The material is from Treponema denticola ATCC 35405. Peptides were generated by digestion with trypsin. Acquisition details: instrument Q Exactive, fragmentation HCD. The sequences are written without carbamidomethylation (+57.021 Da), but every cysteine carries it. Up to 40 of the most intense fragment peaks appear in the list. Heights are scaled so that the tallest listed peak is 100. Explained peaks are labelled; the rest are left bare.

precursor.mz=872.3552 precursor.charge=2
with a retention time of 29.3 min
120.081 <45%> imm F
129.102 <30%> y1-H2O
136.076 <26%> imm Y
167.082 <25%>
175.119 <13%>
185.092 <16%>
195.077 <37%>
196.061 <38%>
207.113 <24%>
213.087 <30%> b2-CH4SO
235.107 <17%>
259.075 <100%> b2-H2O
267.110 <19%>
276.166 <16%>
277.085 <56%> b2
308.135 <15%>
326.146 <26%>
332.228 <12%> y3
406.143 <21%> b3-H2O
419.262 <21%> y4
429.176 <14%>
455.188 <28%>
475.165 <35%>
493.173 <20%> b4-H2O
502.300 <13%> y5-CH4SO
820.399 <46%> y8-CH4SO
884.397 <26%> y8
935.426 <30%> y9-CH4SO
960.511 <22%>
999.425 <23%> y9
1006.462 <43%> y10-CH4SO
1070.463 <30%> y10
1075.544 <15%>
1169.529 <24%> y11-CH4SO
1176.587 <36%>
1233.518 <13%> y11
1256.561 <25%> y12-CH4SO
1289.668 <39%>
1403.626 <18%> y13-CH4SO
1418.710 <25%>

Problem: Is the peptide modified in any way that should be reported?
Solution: Yes (oxidation on M2 and oxidation on M11).

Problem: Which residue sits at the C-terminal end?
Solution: Residue: lysine (K).

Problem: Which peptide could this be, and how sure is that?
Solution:
#1 EM[Oxidation]FSYADGCTM[Oxidation]SGKK (0.99)

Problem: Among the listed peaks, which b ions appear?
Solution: b2.

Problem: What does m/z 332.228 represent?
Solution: The identity of the m/z 332.228 peak is y3: the last 3 residues (GKK), charge 1+.

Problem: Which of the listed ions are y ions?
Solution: y3, y4, y8, y9, y10 and y11.

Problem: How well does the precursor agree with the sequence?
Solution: That is an error of +0.5 ppm, since the calculated m/z is 872.3548.